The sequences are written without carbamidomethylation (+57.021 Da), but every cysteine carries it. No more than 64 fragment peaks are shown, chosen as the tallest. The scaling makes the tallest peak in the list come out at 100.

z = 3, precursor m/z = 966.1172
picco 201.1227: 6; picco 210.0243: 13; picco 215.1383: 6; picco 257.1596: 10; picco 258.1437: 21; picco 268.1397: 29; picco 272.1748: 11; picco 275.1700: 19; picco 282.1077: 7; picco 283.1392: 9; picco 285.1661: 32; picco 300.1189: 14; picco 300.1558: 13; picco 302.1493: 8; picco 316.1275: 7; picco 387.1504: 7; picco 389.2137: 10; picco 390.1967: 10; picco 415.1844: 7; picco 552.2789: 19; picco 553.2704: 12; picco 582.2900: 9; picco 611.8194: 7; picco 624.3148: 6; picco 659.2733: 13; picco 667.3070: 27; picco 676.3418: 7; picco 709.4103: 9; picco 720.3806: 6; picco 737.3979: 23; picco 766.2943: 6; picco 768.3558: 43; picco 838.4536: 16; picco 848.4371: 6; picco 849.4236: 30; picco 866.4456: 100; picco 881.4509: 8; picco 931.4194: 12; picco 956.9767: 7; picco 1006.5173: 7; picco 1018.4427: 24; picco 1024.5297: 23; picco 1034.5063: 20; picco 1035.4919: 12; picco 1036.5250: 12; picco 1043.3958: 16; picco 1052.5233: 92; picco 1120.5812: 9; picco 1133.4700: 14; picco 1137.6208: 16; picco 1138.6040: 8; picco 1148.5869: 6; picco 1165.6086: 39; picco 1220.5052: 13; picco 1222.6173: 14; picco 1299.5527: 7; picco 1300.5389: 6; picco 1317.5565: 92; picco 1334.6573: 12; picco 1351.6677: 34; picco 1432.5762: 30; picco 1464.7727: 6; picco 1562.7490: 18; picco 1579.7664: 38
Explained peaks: 257.1596: y2-H2O, 258.1437: y2-NH3, 268.1397: b2-NH3, 275.1700: y2, 282.1077: int(DPS-H2O), 283.1392: int(PGQ), 285.1661: b2, 300.1189: int(DPS), 300.1558: int(GLE), 316.1275: int(EW), 387.1504: int(PSDS), 389.2137: y3, 415.1844: int(GEID), 552.2789: y4, 582.2900: int(PGQGLE), 611.8194: b11++, 624.3148: b6, 659.2733: y11++, 667.3070: y5, 676.3418: b12++, 709.4103: a7, 720.3806: b7-NH3, 737.3979: b7, 768.3558: y6, 838.4536: a8, 848.4371: b8-H2O, 849.4236: b8-NH3, 866.4456: b8, 931.4194: y7, 1018.4427: y8, 1024.5297: a9, 1034.5063: b9-H2O, 1035.4919: b9-NH3, 1052.5233: b9, 1133.4700: y9, 1137.6208: a10, 1148.5869: b10-NH3, 1165.6086: b10, 1220.5052: y10, 1222.6173: b11, 1299.5527: y11-H2O, 1300.5389: y11-NH3, 1317.5565: y11, 1334.6573: b12-NH3, 1351.6677: b12, 1432.5762: y12, 1464.7727: b13, 1562.7490: b14-NH3, 1579.7664: b14
Suggested sequence: QRPGQGLEWIGEIDPSDSYTN[+0.9840]YNQK
Certainty: weak, 55%
Competing matches: QRPGQGLEWIGEIDPSDSYTNYN[+0.9840]QK (weak, 45%)

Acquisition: Taxon: Mus musculus. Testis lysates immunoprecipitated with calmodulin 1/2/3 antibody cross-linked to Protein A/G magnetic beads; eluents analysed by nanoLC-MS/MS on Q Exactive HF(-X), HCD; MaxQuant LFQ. Sample conditions: strain: C57BL/6J; material: testis; time: 8 weeks of age; extract: calmodulin immunoprecipitation eluate. Proteolysis: trypsin. Mass spectrometer used: Q Exactive HF. These are deconvoluted peaks, so an ion of higher charge, the precursor included, can appear at its 1+ m/z.